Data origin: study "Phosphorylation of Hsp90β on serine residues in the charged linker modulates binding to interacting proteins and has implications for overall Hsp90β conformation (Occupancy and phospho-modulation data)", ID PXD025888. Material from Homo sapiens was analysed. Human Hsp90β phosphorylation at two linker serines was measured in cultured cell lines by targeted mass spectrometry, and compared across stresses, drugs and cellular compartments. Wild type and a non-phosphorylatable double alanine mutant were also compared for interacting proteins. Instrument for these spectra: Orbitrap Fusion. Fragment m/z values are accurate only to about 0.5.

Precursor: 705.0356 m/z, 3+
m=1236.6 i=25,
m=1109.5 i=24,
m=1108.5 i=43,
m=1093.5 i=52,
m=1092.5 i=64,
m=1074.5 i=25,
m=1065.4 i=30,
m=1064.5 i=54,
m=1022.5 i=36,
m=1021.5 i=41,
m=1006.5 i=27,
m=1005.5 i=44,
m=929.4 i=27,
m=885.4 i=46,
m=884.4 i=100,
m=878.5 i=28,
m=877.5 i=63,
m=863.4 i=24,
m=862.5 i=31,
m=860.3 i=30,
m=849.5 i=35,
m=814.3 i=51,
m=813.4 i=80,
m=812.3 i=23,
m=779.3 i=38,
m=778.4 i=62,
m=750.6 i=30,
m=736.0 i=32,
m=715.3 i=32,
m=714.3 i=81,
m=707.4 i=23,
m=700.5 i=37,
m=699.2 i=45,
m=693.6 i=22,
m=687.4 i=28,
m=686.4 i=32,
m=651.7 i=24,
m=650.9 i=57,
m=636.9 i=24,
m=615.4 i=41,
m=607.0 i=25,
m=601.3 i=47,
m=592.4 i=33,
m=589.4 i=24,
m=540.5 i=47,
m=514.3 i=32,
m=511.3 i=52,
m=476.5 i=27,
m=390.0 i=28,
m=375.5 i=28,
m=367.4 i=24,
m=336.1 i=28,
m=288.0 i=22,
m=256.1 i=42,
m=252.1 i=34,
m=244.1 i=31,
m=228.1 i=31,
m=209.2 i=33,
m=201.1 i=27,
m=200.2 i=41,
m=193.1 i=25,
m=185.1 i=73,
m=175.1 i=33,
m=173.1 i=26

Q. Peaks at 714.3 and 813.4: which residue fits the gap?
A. The match is valine (V): gap 99.1, residue mass 99.1.

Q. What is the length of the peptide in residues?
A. Its length is 19 residues.

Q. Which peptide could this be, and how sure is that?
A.
  LR[+10.0083]GIEQAVQSHAVAEEEAR[+10.0083] (secure)

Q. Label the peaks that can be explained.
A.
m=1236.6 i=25 [y11],
m=1109.5 i=24 [y10 iso1],
m=1108.5 i=43 [y10],
m=1093.5 i=52 [b10 iso1],
m=1092.5 i=64 [b10],
m=1074.5 i=25 [b10-H2O],
m=1065.4 i=30 [?],
m=1064.5 i=54 [?],
m=1022.5 i=36 [?],
m=1021.5 i=41 [y9],
m=1006.5 i=27 [b9 iso1],
m=1005.5 i=44 [b9],
m=929.4 i=27 [b17^2],
m=885.4 i=46 [y8 iso1],
m=884.4 i=100 [y8],
m=878.5 i=28 [b8 iso1],
m=877.5 i=63 [b8],
m=863.4 i=24 [?],
m=862.5 i=31 [?],
m=860.3 i=30 [?],
m=849.5 i=35 [?],
m=814.3 i=51 [y7 iso1],
m=813.4 i=80 [y7],
m=812.3 i=23 [?],
m=779.3 i=38 [b7 iso1],
m=778.4 i=62 [b7],
m=750.6 i=30 [?],
m=736.0 i=32 [b14^2],
m=715.3 i=32 [y6 iso1],
m=714.3 i=81 [y6],
m=707.4 i=23 [b6],
m=700.5 i=37 [b13^2],
m=699.2 i=45 [prec-H2O^3],
m=693.6 i=22 [?],
m=687.4 i=28 [?],
m=686.4 i=32 [?],
m=651.7 i=24 [?],
m=650.9 i=57 [b12^2],
m=636.9 i=24 [?],
m=615.4 i=41 [b11^2],
m=607.0 i=25 [?],
m=601.3 i=47 [?],
m=592.4 i=33 [?],
m=589.4 i=24 [?],
m=540.5 i=47 [?],
m=514.3 i=32 [y4],
m=511.3 i=52 [y9^2],
m=476.5 i=27 [?],
m=390.0 i=28 [b7^2],
m=375.5 i=28 [?],
m=367.4 i=24 [?],
m=336.1 i=28 [?],
m=288.0 i=22 [?],
m=256.1 i=42 [y2],
m=252.1 i=34 [a2],
m=244.1 i=31 [?],
m=228.1 i=31 [?],
m=209.2 i=33 [?],
m=201.1 i=27 [?],
m=200.2 i=41 [?],
m=193.1 i=25 [y3^2],
m=185.1 i=73 [y1],
m=175.1 i=33 [?],
m=173.1 i=26 [?]

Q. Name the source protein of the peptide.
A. MICOS complex subunit MIC60 (IMMT, Q16891), residues 546 to 564.